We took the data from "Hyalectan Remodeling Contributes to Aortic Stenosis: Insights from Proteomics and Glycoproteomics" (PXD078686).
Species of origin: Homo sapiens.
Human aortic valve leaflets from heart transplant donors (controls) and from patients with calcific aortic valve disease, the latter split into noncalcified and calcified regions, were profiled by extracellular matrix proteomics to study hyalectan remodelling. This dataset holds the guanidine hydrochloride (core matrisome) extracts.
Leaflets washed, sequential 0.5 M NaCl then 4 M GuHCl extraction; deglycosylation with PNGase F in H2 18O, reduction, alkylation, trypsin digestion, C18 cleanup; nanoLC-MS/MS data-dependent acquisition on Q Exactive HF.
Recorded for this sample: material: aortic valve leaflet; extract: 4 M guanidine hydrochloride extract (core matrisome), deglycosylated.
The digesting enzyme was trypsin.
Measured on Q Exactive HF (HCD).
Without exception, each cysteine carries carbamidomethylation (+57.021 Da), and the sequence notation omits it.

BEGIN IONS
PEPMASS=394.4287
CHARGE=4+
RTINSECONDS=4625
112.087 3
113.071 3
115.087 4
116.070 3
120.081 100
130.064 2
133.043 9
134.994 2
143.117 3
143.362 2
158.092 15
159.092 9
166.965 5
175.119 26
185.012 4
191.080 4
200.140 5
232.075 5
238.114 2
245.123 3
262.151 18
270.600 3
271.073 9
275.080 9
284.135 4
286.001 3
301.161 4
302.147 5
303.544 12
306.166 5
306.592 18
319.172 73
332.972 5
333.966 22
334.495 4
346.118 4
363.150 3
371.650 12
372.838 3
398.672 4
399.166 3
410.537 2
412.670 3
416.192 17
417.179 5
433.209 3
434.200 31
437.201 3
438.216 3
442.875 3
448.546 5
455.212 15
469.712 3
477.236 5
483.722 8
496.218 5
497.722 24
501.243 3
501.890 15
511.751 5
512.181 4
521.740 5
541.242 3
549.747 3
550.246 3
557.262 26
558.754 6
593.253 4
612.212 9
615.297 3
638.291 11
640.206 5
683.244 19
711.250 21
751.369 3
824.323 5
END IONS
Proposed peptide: ACNLDVILGFDGSR, carrying a calcium ion in place of two protons (+37.947 Da) at an undetermined site (0.90)
Source protein: Collagen alpha-3(VI) chain (COL6A3, P12111); Position in protein: 1834-1847; Neutral mass: 1573.686 Da
Peak identities:
y1 +R	175.119
y2 +S	262.151
y3 +G	319.172
y4 +D	434.200
y6 +GF	638.291
y7 +L	751.369
y10++ +D[Cation:Ca]VI	558.754
y11++ +L	615.297
b2 +AC	232.075
b3 +N	346.118
b6 +LD[Cation:Ca]V	711.250
b7 +I	824.323
y1-NH3	158.092
y2-NH3	245.123
y3-H2O	301.161
y3-NH3	302.147
y4-H2O	416.192
y10-H2O++	549.747
y10-NH3++	550.246
int. CN	275.080
int. LGFD	433.209
imm R-NH3	112.087
imm F	120.081
imm C(cam)	133.043